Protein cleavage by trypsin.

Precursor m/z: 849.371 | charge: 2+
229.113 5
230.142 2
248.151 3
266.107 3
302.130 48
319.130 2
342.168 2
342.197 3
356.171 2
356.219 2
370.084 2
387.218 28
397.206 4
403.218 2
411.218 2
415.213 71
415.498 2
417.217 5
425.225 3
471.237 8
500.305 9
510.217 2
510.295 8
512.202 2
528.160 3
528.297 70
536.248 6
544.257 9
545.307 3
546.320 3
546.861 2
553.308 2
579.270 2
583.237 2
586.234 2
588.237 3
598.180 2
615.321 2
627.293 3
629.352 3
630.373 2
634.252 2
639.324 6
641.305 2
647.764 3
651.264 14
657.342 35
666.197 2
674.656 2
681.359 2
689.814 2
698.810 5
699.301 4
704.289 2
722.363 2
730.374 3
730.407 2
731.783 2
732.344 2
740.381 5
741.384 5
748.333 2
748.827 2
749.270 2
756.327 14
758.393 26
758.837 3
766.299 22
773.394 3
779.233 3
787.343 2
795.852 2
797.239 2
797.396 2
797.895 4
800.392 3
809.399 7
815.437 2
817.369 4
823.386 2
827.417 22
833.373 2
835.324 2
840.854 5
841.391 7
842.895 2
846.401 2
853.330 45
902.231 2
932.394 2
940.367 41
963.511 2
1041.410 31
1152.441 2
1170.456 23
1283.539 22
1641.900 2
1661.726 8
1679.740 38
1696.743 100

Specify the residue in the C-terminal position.
Lysine, K.

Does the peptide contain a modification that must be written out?
Yes, the following: carbamidomethylation on C12.

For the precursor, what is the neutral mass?
In daltons, 1696.727, from (m/z − 1.00728) × 2.

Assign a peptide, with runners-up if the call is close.
SVDIIETSSDDC[+57.0215]QTK (99%)

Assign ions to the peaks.
m/z 302.130: b3
m/z 397.206: b4-H2O
m/z 415.213: b4
m/z 500.305: a5
m/z 510.295: b5-H2O
m/z 512.202: y9-H2O²⁺
m/z 528.297: b5
m/z 536.248: y4
m/z 629.352: a6
m/z 634.252: y5-NH3
m/z 639.324: b6-H2O
m/z 651.264: y5
m/z 657.342: b6
m/z 689.814: y12-H2O²⁺
m/z 698.810: y12²⁺
m/z 740.381: b7-H2O
m/z 749.270: y6-NH3
m/z 756.327: y13²⁺
m/z 758.393: b7
m/z 766.299: y6
m/z 827.417: b8-H2O
m/z 835.324: y7-H2O
m/z 840.854: prec-NH3²⁺
m/z 853.330: y7
m/z 940.367: y8
m/z 1041.410: y9
m/z 1152.441: y10-H2O
m/z 1170.456: y10
m/z 1283.539: y11